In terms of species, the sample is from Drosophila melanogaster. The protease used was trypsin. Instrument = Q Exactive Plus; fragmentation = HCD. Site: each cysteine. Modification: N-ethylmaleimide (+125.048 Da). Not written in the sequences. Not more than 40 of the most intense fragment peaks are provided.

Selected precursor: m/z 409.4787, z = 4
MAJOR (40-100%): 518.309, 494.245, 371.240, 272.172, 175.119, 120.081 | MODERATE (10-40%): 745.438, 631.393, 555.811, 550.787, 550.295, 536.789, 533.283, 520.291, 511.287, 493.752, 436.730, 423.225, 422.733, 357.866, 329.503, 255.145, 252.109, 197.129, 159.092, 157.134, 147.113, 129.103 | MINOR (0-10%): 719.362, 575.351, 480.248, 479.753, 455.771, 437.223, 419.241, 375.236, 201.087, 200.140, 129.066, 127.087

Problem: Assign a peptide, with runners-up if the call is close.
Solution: QIINHFHNLFVPR [firm]

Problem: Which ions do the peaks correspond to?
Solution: 272.172 [y2] | 120.081 [immonium F] | 494.245 [b8-NH3^2] | 518.309 [y4] | 175.119 [y1] | 371.240 [y3] | 493.752 [b8-H2O^2] | 550.787 [b9-NH3^2] | 197.129 [int. VP] | 255.145 [y2-NH3] | 436.730 [b7-H2O^2] | 550.295 [b9-H2O^2] | 252.109 [int. NH] | 631.393 [y5] | 745.438 [y6] | 437.223 [b7-NH3^2]

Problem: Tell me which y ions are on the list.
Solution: y1, y2, y3, y4, y5 and y6.

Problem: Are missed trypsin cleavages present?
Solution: Zero.

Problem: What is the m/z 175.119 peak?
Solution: The annotation at m/z 175.119 is y1, which stands for the last residue (R), charge 1+.

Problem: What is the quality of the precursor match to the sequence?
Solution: Using the theoretical m/z of 409.4783, one obtains an error of +1.0 ppm.